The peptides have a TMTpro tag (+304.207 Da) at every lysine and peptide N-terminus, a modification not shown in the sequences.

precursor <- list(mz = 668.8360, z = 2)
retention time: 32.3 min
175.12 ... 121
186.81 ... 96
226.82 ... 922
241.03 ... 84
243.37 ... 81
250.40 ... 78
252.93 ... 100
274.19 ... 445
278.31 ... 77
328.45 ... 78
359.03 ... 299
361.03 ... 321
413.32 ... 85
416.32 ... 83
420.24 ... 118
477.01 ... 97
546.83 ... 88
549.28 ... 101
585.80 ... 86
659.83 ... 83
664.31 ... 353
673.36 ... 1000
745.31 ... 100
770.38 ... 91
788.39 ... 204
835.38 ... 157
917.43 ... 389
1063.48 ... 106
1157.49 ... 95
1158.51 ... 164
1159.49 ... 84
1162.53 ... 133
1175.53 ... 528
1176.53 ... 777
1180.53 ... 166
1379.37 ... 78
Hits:
1) DEN[+0.9840]GNVEVR 99%
PTMs: deamidation on N3
Molecular formula: C48[13C]7H90N14[15N]2O22
Calculated monoisotopic mass: 1335.6591 Da
Bond coverage: 6 of 8
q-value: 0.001
Fragment matches: [(175.12, "y1"), (274.19, "y2"), (420.24, "b1"), (549.28, "b2"), (659.83, "prec-H2O 2+"), (664.31, "b3"), (673.36, "y6"), (770.38, "y7-H2O"), (788.39, "y7"), (835.38, "b5"), (917.43, "y8"), (1063.48, "b7")]

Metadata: Digested with trypsin. The peptides were measured on Orbitrap Fusion Lumos.